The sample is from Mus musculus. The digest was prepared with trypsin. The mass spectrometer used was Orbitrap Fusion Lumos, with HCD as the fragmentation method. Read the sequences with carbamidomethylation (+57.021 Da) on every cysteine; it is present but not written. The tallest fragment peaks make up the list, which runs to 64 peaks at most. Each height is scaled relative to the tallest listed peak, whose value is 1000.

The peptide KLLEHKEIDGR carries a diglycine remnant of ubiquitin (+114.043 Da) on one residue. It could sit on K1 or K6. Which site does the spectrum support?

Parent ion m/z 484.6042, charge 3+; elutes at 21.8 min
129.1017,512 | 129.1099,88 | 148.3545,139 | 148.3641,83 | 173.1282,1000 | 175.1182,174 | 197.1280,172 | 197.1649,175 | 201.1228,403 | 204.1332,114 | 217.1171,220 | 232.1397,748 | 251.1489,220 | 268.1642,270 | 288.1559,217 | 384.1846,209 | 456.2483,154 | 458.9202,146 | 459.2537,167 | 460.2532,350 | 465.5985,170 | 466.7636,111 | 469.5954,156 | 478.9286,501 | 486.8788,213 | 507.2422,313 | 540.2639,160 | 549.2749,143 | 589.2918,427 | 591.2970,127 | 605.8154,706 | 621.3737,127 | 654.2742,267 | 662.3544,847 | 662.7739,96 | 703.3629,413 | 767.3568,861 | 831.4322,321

A modification at K6 accounts for y9^2+ at 605.8154, y10^2+ at 662.3544 and y6 at 831.4322, whereas one at K1 does not. K6 is the modified position, so the peptide reads KLLEHK(gg)EIDGR.

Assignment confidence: high
Marked peaks: y10^2+ = 662.3544 | y2 = 232.1397 | y9^2+ = 605.8154 | parent-NH3^3+ = 478.9286 | y5 = 589.2918 | y4 = 460.2532 | y6 = 831.4322 | y1 = 175.1182 | y8-H2O^2+ = 540.2639 | y8^2+ = 549.2749 | b5 = 621.3737